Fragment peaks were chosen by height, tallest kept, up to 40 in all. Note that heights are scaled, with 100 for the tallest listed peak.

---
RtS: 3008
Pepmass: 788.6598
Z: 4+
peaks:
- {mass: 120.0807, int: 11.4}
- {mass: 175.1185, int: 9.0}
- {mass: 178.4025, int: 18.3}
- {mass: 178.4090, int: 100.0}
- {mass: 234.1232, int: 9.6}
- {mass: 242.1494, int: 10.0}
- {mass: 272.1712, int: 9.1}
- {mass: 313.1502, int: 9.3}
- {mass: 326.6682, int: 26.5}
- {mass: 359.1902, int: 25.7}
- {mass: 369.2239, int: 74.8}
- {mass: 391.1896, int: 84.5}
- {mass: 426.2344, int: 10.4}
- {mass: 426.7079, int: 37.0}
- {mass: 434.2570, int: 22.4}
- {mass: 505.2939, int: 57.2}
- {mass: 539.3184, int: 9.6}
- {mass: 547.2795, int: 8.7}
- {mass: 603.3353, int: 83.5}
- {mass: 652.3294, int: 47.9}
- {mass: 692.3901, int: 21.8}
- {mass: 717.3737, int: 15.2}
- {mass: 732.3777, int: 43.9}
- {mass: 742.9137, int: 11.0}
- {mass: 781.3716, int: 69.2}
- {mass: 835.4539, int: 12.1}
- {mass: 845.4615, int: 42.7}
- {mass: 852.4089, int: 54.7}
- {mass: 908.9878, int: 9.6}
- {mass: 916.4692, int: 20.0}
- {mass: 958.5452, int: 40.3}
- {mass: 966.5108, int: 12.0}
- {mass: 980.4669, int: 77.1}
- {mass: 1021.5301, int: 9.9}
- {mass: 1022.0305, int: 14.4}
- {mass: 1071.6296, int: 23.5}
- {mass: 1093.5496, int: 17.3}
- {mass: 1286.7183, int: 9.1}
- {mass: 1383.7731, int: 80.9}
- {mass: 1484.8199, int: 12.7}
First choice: (+304.21)-EAM(+15.99)EAQIQNFGQTPSQLLIEPHPPR
Estimated probability: 99%
Modified residues: a TMTpro tag on the N-terminus and oxidation on M3
Calculated mass: 3150.6093 Da
Bonds covered: 20 of 24
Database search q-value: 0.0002
Protein match: Neurobeachin (NBEA, Q8NFP9)
Taxon: Homo sapiens
What each peak is: y1 175.1185, y2 272.1712, y3 369.2239, y5 603.3353, y6 732.3777, y7 845.4615, y8 958.5452, y9 1071.6296, y11 1286.7183, y12 1383.7731, y12(2+) 692.3901, y13 1484.8199, y13(2+) 742.9137, y15(2+) 835.4539, y16(2+) 908.9878, b1 434.2570, b2 505.2939, b3 652.3294, b4 781.3716, b5 852.4089, b6 980.4669, b7 1093.5496, y18-NH3(2+) 1021.5301, b4-CH4SO 717.3737, b6-CH4SO 916.4692, int QI 242.1494, int PSQ 313.1502, int PSQL 426.2344, int PSQLL 539.3184, immonium F 120.0807, y18-NH3(2+) iso1 1022.0305

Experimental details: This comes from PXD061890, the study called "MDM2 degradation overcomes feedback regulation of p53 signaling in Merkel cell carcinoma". Species: Homo sapiens. Cleaved with trypsin. Mass spectrometer Orbitrap Fusion Lumos, fragmentation HCD.